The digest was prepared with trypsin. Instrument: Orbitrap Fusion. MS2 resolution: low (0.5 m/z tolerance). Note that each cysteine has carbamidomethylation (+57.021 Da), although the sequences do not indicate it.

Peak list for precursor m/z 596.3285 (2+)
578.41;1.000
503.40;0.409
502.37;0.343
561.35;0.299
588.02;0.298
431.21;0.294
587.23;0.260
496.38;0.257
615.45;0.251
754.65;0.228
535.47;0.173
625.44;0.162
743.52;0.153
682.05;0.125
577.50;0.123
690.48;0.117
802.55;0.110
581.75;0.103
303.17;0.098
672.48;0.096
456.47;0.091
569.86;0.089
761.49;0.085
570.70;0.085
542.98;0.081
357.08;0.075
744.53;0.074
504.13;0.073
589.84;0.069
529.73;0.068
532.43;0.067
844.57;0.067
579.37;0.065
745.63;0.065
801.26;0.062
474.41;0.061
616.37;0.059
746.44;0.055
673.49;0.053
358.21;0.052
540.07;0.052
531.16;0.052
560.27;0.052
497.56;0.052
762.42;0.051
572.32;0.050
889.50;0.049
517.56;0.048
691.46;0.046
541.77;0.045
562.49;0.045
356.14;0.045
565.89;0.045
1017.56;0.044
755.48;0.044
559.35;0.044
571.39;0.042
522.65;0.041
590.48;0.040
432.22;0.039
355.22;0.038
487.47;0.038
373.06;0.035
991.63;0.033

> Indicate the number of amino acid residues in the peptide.
10 residues in total.

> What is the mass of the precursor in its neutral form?
In daltons, 1190.642, from (m/z − 1.00728) × 2.

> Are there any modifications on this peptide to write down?
None.

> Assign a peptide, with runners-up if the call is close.
#1 ISFTQIAQQR [near certain, 99%]

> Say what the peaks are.
y2 +QR: 303.17
y4 +AQ: 502.37
y5 +I: 615.45
y6 +Q: 743.52
y7 +T: 844.57
y8 +F: 991.63
y8 2+: 496.38
b5: 577.50
b6 +I: 690.48
b7 +A: 761.49
b8 +Q: 889.50
b9 +Q: 1017.56
b5-H2O: 559.35
b5-NH3: 560.27
b6-H2O: 672.48
y3 or b4-H2O: 431.21
p-H2O 2+: 587.23
y5 13C: 616.37
b6 13C: 691.46
b7 13C: 762.42

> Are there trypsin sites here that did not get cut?
It has none.